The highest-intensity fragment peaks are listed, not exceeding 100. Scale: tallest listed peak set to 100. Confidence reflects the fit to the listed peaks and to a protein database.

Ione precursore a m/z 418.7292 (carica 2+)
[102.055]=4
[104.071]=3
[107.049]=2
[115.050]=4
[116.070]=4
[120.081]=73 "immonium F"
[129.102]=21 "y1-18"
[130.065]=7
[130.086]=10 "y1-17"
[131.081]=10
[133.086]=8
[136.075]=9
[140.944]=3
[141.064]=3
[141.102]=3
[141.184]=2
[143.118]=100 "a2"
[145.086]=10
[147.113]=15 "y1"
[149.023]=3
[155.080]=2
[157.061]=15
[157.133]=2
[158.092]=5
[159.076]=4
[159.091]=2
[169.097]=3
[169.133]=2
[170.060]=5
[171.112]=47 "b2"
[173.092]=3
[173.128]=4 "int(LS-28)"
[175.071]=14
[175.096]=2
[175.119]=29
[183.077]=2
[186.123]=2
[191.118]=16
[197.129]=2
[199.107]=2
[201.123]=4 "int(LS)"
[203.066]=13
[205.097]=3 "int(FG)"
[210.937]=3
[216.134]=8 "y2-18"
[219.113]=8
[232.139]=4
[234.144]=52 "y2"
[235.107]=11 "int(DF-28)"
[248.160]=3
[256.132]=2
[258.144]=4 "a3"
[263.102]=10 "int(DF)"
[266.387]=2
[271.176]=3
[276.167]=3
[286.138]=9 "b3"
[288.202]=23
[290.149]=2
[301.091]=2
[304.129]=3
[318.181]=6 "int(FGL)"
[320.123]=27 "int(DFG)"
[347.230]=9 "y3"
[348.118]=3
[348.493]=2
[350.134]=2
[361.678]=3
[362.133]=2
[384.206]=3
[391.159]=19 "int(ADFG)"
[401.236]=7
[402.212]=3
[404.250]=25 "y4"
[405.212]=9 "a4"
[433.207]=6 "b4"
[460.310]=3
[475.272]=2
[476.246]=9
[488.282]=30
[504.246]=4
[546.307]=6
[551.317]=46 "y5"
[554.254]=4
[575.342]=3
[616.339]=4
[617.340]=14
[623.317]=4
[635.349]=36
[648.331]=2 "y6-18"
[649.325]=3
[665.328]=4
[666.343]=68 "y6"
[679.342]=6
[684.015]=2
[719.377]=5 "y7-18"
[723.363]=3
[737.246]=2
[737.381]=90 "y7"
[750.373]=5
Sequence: VADFGLSK, weak; VADFGISK, weak
The I/L forms fit the peaks equally well.
Precursor neutral mass: 835.444 Da

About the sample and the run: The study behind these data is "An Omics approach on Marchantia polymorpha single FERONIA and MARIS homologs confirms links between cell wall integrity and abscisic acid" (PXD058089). Sampled organism(s): Marchantia polymorpha. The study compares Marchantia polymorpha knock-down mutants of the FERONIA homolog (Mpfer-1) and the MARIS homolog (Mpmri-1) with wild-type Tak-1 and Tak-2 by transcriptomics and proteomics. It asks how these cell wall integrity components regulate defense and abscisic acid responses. The sample: run type: fraction series; material: thallus with rhizoids; pooled conditions: Tak-1, Tak-2, Mpfer-1, Mpmri-1; extract: strong cation exchange fractionation; fraction: SCX fraction 6. Protein digestion was performed with trypsin. How were the spectra acquired? On Q Exactive Plus, using HCD.